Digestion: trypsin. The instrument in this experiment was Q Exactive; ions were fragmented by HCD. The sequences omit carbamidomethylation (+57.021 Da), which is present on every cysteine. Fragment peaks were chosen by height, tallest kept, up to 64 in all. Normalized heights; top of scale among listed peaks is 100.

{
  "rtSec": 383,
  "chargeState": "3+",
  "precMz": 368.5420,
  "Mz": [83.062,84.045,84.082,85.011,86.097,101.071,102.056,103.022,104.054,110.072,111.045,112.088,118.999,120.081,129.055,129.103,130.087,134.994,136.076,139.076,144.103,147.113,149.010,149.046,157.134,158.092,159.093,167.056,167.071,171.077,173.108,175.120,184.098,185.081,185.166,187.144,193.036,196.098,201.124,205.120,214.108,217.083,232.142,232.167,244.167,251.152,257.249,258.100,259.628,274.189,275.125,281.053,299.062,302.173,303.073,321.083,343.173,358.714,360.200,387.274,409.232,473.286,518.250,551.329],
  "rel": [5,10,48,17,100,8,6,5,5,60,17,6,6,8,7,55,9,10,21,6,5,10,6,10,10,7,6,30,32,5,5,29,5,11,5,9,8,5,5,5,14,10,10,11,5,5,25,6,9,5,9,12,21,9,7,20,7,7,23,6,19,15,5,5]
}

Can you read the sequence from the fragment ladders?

Precursor (3+) at m/z 368.5420: neutral mass 1102.604 Da.

The y series goes from the C-terminus, and its starting value is water plus a proton (19.018):
y1 175.120: +156.102 = R
y2 232.142: +57.022 = G
y3 360.200: +128.058 = Q
y4 473.286: +113.086 = L/I
From the final y ion to the whole peptide (MH+): 630.33 = a stretch of undetermined residues

b ladder, read from the N-terminal end, beginning with a proton (1.007):
b2 275.125: +274.118 = possibly H + H
b4 518.250: +243.125 = a gap (could be D + K, or R + S, in either order)

The complement of y 473.286 lies 113.08 from b 518.250: L/I

Putting the steps together: [274.118][243.125]LLQGR. This is not a full sequence. Any L could be I.

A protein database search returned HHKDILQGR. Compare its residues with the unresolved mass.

274.118 = HH (calculated 274.118)
243.125 = KD (calculated 243.122)
Total: 1102.600 Da calculated, 1102.604 Da from the precursor.

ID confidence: almost certain, 99%
Explained peaks: [(84.045, "imm Q-NH3"), (84.082, "imm K-NH3"), (86.097, "imm L/I"), (101.071, "imm Q"), (110.072, "imm H"), (112.088, "imm R-NH3"), (158.092, "y1-NH3"), (175.120, "y1"), (232.142, "y2"), (259.628, "b4++"), (275.125, "b2"), (343.173, "y3-NH3"), (360.200, "y3"), (473.286, "y4"), (518.250, "b4")]